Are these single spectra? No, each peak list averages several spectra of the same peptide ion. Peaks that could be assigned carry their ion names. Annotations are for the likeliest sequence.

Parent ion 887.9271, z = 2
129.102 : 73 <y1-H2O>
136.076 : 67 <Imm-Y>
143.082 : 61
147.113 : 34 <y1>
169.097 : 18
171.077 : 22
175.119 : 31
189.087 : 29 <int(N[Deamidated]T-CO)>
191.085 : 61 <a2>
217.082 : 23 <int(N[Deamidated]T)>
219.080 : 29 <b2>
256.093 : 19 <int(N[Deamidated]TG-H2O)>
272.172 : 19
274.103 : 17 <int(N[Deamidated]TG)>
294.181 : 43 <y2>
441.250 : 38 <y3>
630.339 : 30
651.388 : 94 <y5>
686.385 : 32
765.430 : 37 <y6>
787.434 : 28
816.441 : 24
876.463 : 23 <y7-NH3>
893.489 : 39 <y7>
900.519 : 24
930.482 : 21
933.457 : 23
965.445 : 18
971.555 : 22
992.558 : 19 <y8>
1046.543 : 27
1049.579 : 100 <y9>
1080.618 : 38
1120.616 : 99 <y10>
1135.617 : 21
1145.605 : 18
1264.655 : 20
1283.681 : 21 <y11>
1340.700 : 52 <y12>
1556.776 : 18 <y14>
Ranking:
#1 SMN[Deamidated]TGYAGVQNPLFFK [99%]
PTMs: deamidation on N3 | Formula: C81H119N19O24S | Calculated monoisotopic mass: 1773.8396 Da | Share of listed intensity explained: 65% | Protein match: NAD(P) transhydrogenase subunit beta (pntB, P0AB67) | Location: 426-441 | Taxon: Escherichia coli | Order taken from the database: S1-M2, N3-T4, P12-L13

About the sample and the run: Species sampled: Escherichia coli. Peptide fragmentation: HCD.